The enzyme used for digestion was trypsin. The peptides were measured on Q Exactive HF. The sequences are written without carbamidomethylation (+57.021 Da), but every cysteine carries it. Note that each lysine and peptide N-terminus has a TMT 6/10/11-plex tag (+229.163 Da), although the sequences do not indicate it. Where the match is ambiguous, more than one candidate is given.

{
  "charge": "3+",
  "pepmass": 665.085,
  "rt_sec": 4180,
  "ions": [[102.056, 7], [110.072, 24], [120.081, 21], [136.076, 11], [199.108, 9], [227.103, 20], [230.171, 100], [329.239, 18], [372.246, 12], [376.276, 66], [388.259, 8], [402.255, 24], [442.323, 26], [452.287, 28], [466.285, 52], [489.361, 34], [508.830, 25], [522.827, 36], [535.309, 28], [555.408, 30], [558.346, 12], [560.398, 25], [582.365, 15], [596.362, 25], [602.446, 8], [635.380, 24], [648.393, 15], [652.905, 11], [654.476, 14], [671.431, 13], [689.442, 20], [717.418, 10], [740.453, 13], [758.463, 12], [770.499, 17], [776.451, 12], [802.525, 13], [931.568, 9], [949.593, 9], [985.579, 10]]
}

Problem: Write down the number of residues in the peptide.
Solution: 11 residues in total.

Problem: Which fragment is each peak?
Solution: imm(E) at 102.056, imm(F) at 120.081, tag ion at 230.171, y1 at 376.276, b3++ at 402.255, b4++ at 466.285, y2 at 489.361, b5++ at 522.827, y3 at 560.398, b6++ at 596.362, b7++ at 652.905, y4-H2O at 671.431, y4 at 689.442, y5 at 802.525, b4 at 931.568, y6 at 949.593

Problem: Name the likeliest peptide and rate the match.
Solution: SKEQLFLEALK
Confidence: 0.99
Probable second peptide in the scan: AAYLQNLNSADLLK (3+, m/z 664.73): b2 at 372.246, b3 at 535.309, y3 at 602.446, b4 at 648.393, b5 at 776.451